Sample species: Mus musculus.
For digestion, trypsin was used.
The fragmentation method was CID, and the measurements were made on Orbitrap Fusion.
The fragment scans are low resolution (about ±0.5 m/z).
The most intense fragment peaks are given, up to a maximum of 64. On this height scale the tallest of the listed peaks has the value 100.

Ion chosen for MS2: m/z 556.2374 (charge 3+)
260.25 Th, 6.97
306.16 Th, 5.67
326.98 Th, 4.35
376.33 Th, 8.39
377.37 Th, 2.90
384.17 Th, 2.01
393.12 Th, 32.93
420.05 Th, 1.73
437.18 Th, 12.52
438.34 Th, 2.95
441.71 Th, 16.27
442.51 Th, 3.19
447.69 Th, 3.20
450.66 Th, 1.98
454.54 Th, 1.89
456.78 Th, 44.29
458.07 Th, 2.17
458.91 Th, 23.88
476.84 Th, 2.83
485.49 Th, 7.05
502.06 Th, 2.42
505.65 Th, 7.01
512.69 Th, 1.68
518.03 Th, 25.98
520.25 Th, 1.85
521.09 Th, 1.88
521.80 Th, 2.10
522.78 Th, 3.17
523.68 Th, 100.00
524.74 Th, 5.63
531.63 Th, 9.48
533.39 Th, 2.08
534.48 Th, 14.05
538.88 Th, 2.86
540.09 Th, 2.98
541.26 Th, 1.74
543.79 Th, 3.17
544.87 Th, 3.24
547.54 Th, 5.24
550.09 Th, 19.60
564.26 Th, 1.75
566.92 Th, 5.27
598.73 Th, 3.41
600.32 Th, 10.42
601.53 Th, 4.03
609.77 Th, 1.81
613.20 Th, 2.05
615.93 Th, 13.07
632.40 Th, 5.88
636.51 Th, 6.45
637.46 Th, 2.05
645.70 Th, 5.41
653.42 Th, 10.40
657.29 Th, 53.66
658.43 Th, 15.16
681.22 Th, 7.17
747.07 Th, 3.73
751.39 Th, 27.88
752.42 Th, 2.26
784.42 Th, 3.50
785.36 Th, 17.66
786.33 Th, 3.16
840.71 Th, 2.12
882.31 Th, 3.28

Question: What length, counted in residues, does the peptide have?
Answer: It contains 12 residues.

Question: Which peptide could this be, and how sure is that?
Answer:
#1 (+229.16)-GPS(+79.97)AEMQGYMMR, 99%

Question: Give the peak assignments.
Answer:
306.16: y2
376.33: b5++
393.12: y6++
437.18: y3
438.34: y3 M+1
441.71: b6++
456.78: b7-H3PO4++
458.91: y7++
523.68: parent-H3PO4+++
534.48: b8++
566.92: b9-H3PO4++
600.32: y4
615.93: b9++
632.40: b10-H3PO4++
653.42: b5-H3PO4
657.29: y5
658.43: y5 M+1
751.39: b5
752.42: b5 M+1
784.42: b6-H3PO4
785.36: y6
786.33: y6 M+1
882.31: b6

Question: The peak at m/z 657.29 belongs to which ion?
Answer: For m/z 657.29, the assignment is y5: the last 5 residues (GYMMR), charge 1+.